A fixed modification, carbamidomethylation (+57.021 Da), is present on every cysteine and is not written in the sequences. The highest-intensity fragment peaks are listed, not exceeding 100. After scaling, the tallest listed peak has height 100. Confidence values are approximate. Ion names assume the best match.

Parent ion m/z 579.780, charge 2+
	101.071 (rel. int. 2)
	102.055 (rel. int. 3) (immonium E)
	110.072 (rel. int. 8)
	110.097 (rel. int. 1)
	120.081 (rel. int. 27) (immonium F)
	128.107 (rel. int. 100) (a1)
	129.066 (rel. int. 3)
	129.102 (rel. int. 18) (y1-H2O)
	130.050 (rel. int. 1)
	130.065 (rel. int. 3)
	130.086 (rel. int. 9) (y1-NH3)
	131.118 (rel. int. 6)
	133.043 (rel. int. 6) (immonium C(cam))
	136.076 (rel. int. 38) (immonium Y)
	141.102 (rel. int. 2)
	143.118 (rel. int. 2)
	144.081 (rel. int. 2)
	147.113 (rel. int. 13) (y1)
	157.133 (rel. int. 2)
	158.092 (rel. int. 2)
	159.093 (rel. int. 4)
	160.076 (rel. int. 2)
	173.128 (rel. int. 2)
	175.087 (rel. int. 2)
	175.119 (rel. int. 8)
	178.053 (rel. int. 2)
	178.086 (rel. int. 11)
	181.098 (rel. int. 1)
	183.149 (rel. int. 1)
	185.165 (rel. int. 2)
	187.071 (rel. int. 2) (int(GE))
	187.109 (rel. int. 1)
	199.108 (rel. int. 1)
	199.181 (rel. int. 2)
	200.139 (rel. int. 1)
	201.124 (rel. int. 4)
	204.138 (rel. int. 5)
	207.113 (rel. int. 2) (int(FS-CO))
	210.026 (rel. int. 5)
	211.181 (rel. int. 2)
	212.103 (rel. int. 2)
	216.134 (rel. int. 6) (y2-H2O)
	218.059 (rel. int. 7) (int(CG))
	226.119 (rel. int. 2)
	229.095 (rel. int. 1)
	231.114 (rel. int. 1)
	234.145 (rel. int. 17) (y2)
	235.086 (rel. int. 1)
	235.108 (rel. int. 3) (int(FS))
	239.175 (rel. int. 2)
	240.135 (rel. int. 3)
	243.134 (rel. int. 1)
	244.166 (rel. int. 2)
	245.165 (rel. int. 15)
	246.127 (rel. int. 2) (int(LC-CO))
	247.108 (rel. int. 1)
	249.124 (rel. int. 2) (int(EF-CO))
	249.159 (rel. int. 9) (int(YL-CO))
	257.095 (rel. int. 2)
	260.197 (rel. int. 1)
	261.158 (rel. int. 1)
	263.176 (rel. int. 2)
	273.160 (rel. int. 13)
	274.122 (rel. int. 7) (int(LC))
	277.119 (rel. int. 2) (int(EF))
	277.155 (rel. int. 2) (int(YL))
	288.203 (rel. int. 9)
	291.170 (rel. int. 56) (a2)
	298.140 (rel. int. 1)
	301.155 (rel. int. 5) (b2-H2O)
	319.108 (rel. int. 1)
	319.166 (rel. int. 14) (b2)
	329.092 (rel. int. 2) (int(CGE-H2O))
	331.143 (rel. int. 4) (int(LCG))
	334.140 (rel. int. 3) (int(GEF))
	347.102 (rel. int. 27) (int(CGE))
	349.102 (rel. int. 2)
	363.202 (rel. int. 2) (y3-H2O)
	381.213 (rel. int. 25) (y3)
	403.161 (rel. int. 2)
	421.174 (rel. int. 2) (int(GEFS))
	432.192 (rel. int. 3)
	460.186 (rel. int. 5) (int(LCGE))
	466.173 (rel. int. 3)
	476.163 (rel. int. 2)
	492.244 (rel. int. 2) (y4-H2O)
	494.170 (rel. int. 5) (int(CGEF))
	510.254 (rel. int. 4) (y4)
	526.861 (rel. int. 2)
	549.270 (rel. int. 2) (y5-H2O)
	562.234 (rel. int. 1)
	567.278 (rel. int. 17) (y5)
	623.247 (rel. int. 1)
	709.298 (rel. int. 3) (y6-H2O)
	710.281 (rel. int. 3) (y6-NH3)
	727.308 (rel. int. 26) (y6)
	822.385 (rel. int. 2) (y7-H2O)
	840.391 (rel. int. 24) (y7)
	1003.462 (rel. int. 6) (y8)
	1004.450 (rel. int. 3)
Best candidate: [+42.0106]-LYLCGEFSK (confident, 99%)
Modified residues: acetylation on the N-terminus
Elemental formula: C53H79N11O16S
Share of listed intensity explained: 75%
Bond coverage: 8 of 8
Observed mass: 1157.545 Da
Residues the ladder does not order: none

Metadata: Sampled organism(s): Homo sapiens. Proteins were subjected to digestion with trypsin. Ion dissociation was performed by HCD.